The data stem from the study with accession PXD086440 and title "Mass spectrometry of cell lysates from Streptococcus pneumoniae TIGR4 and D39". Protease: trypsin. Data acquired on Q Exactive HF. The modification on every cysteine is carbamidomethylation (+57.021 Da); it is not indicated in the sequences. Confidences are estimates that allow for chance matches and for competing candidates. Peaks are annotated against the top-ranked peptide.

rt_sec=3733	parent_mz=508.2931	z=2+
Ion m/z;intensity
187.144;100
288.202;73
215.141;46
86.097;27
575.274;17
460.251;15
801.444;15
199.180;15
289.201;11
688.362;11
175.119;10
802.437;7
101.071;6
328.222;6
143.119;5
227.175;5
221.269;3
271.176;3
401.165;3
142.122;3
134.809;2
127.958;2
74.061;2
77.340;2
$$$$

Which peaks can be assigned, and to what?
y1 (175.119); y2 (288.202); y4 (460.251); y5 (575.274); y6 (688.362); y7 (801.444); b2 (215.141); b3 (328.222); y2-NH3 (271.176); a1 (74.061); a2 (187.144); LL-CO internal (199.180); LL internal (227.175); IDGD internal (401.165); imm. L/I (86.097)

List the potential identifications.
TLLIDGDIR, almost certain

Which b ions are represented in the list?
b2 and b3.

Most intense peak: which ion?
The m/z 187.144 peak is a2, meaning the first 2 residues (TL), charge 1+, minus CO.

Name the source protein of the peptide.
Tyrosine-protein kinase CpsD (cps2D, Q9ZII6, Streptococcus pneumoniae), residues 67 to 75.